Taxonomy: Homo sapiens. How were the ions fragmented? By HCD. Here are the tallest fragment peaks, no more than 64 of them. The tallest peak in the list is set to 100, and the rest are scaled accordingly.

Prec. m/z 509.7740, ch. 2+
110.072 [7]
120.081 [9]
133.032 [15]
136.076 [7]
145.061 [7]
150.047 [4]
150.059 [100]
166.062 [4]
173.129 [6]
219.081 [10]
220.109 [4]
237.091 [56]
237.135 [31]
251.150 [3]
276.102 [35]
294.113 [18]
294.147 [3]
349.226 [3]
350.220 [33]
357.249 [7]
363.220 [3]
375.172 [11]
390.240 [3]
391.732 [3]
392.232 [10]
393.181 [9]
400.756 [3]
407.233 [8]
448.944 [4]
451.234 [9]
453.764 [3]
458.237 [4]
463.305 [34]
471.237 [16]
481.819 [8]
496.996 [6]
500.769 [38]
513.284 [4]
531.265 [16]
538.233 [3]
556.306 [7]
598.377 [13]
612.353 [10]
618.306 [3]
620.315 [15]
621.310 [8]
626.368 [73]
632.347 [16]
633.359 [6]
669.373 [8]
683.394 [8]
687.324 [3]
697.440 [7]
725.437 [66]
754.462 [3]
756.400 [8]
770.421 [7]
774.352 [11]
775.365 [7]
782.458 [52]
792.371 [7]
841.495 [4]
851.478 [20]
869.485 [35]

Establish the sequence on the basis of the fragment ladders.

The 2+ precursor at m/z 509.7740 corresponds to a neutral mass of 1017.533 Da.

The y series goes from the C-terminus, and its starting value is water plus a proton (19.018):
y1 150.059: +131.041 = M
y2 237.091: +87.032 = S
y3 294.113: +57.022 = G
y4 393.181: +99.068 = V
Remaining mass between the last y ion and MH+: 625.36 = a gap (residues unknown)

The b series is read from the N-terminus and starts from a proton (1.007):
b2 237.135: +236.128 = a gap (could be H + V, in either order)
b3 350.220: +113.085 = L/I
b4 463.305: +113.085 = L/I
b5 626.368: +163.063 = Y
b6 725.437: +99.069 = V
b7 782.458: +57.021 = G
b8 869.485: +87.027 = S
Gap from the last b ion to MH+ - H2O: 131.05 = M

Together the steps give <gap 236.128>LLYVGSM, with each open stretch written as its mass. L stands for leucine or isoleucine, which have the same mass.

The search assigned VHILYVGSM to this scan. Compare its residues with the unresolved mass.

236.128 Da is VH, whose residues add up to 236.127.
Its calculated mass is 1017.532 Da, and the precursor gives 1017.533.

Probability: 99%
Fragment matches:
y1	150.059
y2	237.091
y3	294.113
y4	393.181
b2	237.135
b3	350.220
b4	463.305
b5	626.368
b6	725.437
b6++	363.220
b7	782.458
b7++	391.732
b8	869.485
y2-H2O	219.081
y3-H2O	276.102
y4-H2O	375.172
y5-H2O	538.233
y8-H2O++	451.234
b8-H2O	851.478
a5	598.377
a6	697.440
a7	754.462
a8	841.495
precursor-H2O++	500.769
GS internal	145.061
HI internal	251.150
ILY internal	390.240
imm H	110.072
imm Y	136.076